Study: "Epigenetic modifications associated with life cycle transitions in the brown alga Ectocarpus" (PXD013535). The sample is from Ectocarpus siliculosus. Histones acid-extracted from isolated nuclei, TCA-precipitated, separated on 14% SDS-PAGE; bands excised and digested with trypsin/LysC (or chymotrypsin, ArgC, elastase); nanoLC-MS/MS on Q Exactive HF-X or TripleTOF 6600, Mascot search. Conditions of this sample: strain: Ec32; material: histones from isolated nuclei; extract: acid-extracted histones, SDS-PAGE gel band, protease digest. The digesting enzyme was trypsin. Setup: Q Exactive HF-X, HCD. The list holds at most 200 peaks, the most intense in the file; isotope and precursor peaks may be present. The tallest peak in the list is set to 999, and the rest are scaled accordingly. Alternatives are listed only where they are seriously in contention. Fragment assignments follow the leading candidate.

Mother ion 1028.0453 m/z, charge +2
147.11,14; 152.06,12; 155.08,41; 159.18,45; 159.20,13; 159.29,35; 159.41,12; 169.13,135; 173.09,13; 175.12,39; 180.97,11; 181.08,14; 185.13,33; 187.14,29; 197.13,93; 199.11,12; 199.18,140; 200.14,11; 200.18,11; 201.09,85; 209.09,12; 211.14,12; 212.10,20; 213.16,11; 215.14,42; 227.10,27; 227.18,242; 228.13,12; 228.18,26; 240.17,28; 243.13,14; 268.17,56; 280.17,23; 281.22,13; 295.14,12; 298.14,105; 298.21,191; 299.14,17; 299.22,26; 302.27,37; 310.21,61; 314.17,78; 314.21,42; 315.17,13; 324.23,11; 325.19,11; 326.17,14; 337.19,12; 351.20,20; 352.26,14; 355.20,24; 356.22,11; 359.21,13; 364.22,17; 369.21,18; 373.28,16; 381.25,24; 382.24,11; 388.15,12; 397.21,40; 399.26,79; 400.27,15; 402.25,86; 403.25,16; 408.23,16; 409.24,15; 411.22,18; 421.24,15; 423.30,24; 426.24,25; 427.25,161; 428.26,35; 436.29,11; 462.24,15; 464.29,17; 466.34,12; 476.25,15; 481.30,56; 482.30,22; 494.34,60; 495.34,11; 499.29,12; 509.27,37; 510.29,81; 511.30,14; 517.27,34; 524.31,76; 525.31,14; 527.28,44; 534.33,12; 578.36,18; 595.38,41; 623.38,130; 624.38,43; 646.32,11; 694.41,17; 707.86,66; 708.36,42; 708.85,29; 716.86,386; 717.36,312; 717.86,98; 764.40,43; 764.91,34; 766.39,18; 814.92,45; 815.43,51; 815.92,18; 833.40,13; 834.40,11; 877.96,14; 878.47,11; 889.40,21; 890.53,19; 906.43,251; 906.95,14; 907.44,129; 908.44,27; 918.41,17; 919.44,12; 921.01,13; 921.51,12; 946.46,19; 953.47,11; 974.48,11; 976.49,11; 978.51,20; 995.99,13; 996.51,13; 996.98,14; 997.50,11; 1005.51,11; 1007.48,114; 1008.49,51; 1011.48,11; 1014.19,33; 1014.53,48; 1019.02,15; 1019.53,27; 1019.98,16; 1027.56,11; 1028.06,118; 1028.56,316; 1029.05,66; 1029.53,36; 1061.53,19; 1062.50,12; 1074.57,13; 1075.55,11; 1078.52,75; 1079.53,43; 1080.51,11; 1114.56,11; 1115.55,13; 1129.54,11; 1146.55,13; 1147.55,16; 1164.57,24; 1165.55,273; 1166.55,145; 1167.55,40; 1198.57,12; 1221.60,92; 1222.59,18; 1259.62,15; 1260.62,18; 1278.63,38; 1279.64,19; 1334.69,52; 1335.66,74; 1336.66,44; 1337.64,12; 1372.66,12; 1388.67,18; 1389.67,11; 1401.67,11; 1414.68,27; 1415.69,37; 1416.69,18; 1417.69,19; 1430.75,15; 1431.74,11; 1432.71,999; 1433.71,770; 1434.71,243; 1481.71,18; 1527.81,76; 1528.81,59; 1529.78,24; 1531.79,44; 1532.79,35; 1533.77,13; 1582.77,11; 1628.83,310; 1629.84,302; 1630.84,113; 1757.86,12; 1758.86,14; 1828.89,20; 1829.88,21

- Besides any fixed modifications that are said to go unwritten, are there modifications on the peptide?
  No, nothing to report.

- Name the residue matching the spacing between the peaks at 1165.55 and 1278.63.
  Between the peaks lies a gap of 113.08, matching leucine or isoleucine (L/I), for which the residue mass is 113.08.

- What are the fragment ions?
  155.08: PG internal, 169.13: PV-CO internal, 173.09: AT internal, 175.12: y1, 185.13: LA internal, 197.13: PV internal, 199.11: TP internal, 199.18: a2, 200.14: NL-CO internal, 200.18: a2 iso1, 201.09: AE internal, 209.09: EP-H2O internal, 227.10: EP internal, 227.18: b2, 228.13: NL internal, 228.18: b2 iso1, 268.17: PGI internal, 298.14: AEP internal, 298.21: b3, 299.14: AEP internal iso1, 299.22: b3 iso1, 314.17: LAE internal, 315.17: LAE internal iso1, 326.17: EPV internal, 351.20: PVPG internal, 355.20: PGIS internal, 397.21: AEPV internal, 399.26: a4, 400.27: a4 iso1, 402.25: y3, 403.25: y3 iso1, 409.24: b4-H2O, 411.22: LAEP internal, 426.24: PGISA internal, 427.25: b4, 428.26: b4 iso1, 464.29: PVPGI internal, 517.27: y4, 524.31: b5, 525.31: b5 iso1, 527.28: PGISAT internal, 595.38: a6, 623.38: b6, 624.38: b6 iso1, 707.86: y13-H2O^2+, 708.36: y13-H2O^2+ iso1, 708.85: y13-H2O^2+ iso2, 716.86: y13^2+, 717.36: y13^2+ iso1, 717.86: y13^2+ iso2, 766.39: y14^2+, 814.92: y15^2+, 889.40: y7-NH3, 890.53: b9, 906.43: y7, 907.44: y7 iso1, 908.44: y7 iso2, 1007.48: y8, 1008.49: y8 iso1, 1019.53: p-NH3^2+, 1078.52: y9, 1079.53: y9 iso1, 1165.55: y10, 1166.55: y10 iso1, 1167.55: y10 iso2, 1260.62: y11-H2O, 1278.63: y11, 1279.64: y11 iso1, 1335.66: y12, 1336.66: y12 iso1, 1414.68: y13-H2O, 1415.69: y13-NH3, 1416.69: y13-NH3 iso1, 1417.69: y13-NH3 iso2, 1432.71: y13, 1433.71: y13 iso1, 1434.71: y13 iso2, 1531.79: y14, 1532.79: y14 iso1, 1628.83: y15, 1629.84: y15 iso1, 1630.84: y15 iso2, 1828.89: y17, 1829.88: y17 iso1

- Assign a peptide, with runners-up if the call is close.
  LLAEPVPGISATPYEDNLR, 99%

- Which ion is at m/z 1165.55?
  For m/z 1165.55, the assignment is y10: the last 10 residues (SATPYEDNLR), charge 1+.

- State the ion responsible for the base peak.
  The m/z 1432.71 peak is y13, meaning the last 13 residues (PGISATPYEDNLR), charge 1+.